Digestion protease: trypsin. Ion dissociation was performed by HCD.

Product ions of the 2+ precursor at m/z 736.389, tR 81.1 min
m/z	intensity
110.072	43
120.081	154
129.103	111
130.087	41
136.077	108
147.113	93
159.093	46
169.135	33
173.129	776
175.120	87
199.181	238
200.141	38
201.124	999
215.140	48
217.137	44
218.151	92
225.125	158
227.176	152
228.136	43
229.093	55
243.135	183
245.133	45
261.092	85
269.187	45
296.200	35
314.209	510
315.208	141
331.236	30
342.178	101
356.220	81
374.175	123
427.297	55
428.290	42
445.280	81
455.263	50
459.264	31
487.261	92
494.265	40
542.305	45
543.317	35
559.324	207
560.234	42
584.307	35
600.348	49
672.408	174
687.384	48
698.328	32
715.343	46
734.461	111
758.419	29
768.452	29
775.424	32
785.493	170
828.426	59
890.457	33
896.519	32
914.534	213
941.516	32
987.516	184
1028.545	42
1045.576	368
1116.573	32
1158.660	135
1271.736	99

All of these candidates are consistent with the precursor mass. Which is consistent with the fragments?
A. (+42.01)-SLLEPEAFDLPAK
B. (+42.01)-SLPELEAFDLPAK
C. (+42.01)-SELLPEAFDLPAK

Candidate A.

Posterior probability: 99%
Assigned peaks: 147.11 -> y1, 218.15 -> y2, 315.21 -> y3, 428.29 -> y4, 543.32 -> y5, 890.46 -> y8, 987.52 -> y9, 494.27 -> y9^2, 1116.57 -> y10, 243.14 -> b2, 356.22 -> b3, 129.10 -> y1-18, 130.09 -> y1-17, 200.14 -> y2-18, 201.12 -> y2-17, 225.13 -> b2-18, 215.14 -> a2, 560.23 -> internal PEAFD, 120.08 -> imm. F